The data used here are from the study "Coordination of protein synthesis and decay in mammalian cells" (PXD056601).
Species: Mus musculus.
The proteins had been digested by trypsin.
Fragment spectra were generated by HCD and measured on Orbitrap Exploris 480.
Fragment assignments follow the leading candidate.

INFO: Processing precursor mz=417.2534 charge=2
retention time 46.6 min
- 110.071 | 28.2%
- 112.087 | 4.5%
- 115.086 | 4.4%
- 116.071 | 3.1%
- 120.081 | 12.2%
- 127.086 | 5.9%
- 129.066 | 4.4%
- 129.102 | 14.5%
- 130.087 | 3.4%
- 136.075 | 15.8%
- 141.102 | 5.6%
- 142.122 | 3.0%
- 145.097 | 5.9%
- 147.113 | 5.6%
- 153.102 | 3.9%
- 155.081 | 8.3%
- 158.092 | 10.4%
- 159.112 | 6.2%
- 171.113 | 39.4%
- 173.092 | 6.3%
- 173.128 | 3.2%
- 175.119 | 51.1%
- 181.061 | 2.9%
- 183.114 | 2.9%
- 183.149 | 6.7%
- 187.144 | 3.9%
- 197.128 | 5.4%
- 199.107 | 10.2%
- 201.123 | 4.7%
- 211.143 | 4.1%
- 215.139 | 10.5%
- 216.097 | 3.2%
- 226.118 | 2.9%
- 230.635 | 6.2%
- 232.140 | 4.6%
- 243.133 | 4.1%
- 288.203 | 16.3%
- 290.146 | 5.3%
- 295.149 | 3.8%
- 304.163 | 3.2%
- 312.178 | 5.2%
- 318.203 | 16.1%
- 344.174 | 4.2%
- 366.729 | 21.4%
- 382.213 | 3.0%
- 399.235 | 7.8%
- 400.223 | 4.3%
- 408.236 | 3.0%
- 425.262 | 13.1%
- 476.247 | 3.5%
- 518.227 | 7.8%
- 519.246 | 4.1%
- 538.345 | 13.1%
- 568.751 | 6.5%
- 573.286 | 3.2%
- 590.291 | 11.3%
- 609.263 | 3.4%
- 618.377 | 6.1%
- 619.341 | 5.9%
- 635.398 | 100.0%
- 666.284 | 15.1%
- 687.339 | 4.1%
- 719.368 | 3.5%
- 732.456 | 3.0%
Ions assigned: y1 +R at 175.119, y2 +H at 312.178, y3 +I at 425.262, y4 +I at 538.345, y5 +P at 635.398, y5 2+ at 318.203, y6 +P at 732.456, y6 2+ at 366.729, b2 +TP at 199.107, y1-NH3 at 158.092, y2-NH3 at 295.149, y3-NH3 at 408.236, y5-NH3 at 618.377, a2 at 171.113, internal PI-CO at 183.149, internal PI at 211.143, imm(H) at 110.071, imm(R-NH3) at 112.087
Call: TPPIIHR
Estimated probability: 99%
Next best: none
Mods: none
Elemental formula: C38H64N12O9
Theoretical neutral mass: 832.4919 Da
Intensity explained: 55%
Neutral mass: 832.492 Da